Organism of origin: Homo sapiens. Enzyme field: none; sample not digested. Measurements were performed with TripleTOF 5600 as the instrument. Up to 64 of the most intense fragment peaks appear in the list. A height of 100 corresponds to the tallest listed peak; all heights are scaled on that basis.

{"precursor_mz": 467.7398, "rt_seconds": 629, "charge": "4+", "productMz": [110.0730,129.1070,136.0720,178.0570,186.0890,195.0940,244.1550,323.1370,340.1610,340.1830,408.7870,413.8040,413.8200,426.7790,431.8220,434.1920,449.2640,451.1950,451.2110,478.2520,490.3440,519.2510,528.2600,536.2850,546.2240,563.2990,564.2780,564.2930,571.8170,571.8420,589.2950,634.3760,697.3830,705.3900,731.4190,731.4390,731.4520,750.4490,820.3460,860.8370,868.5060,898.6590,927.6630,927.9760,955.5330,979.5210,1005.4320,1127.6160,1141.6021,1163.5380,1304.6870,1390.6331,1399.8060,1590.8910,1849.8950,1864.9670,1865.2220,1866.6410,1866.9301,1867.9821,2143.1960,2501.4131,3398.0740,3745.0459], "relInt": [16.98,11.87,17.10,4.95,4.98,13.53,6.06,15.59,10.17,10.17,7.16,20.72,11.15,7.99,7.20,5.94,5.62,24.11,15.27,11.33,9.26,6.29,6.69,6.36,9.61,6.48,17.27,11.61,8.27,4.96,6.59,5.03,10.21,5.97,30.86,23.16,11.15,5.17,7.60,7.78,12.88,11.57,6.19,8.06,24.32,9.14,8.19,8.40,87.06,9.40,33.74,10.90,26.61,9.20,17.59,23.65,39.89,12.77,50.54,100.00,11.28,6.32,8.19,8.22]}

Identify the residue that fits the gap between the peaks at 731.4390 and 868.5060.
A residue mass of 137.0589, that of histidine (H), matches the observed gap of 137.0670.

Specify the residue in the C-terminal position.
Residue: glutamine (Q).

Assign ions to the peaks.
634.3760 is y5, 731.4390 is y6 +P, 868.5060 is y7 +H, 955.5330 is y8 +S, 1141.6021 is y9 +W, 1304.6870 is y10 +Y, 451.2110 is b4, 564.2930 is b5 +L, 186.0890 is y2-NH3, 110.0730 is immonium H

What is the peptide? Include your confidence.
GHQQLYWSHPRKFGQ-(-0.98), 99%

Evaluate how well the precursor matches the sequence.
The expected m/z is 467.7420, making the error -4.8 ppm.

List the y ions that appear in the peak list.
y5, y6, y7, y8, y9 and y10.

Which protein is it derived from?
Small ribosomal subunit protein uS14 (RPS29, P62273), residues 2 to 16.

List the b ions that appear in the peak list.
b4 and b5.